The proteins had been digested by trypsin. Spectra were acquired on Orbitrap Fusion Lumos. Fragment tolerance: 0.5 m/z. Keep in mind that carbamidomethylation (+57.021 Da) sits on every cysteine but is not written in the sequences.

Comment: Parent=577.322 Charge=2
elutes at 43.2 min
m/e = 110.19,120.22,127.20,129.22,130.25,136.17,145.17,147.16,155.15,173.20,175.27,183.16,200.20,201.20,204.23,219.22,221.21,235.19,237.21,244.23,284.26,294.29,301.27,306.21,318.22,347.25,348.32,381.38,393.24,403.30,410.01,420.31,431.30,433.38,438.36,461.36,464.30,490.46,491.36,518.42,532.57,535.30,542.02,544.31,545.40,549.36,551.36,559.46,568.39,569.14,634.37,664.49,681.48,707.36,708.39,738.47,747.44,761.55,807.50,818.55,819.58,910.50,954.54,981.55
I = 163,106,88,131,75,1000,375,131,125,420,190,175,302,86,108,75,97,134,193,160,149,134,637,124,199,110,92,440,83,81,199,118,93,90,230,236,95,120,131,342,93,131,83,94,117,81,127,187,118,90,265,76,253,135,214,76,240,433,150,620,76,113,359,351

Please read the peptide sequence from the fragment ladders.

The precursor sits at m/z 577.322 with charge 2+, so the neutral mass is 1152.629 Da.

y series, read from the C-terminus, beginning at water plus a proton (19.018):
y1 147.16: +128.14 = K/Q
y2 204.23: +57.07 = G
y3 301.27: +97.04 = P
y4 438.36: +137.09 = H
y5 551.36: +113.00 = L/I
y6 664.49: +113.13 = L/I
y7 761.55: +97.06 = P
y8 818.55: +57.00 = G
y9 981.55: +163.00 = Y
Remainder from the last y ion to MH+: 172.09 = tentatively A + T, or D + G, order unknown

We read the b series from the N-terminus, starting from a proton (1.007):
b2 173.20: +172.19 = tentatively A + T, or D + G, order unknown
b4 393.24: +220.04 = tentatively G + Y, order unknown

Putting the steps together: [172.19 Da]YGPLLHPG(K/Q). This is not a full sequence. Read L as L or I.

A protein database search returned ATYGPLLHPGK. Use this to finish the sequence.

172.19 Da is AT, whose residues add up to 172.085.
Total: 1152.629 Da calculated, 1152.629 Da from the precursor.

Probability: 0.99
Assigned peaks: 110.19 Imm-H, 129.22 y1-H2O+, 136.17 Imm-Y, 145.17 a2+, 147.16 y1+, 155.15 b2-H2O+, 173.20 b2+, 204.23 y2+, 284.26 y3-NH3+, 301.27 y3+, 318.22 b3-H2O+, 381.38 y7++, 393.24 b4+, 410.01 y8++, 420.31 y4-H2O+, 438.36 y4+, 491.36 y9++, 542.02 y10++, 551.36 y5+, 568.39 precursor-H2O++, 664.49 y6+, 761.55 y7+, 818.55 y8+, 819.58 y8+ 13C, 981.55 y9+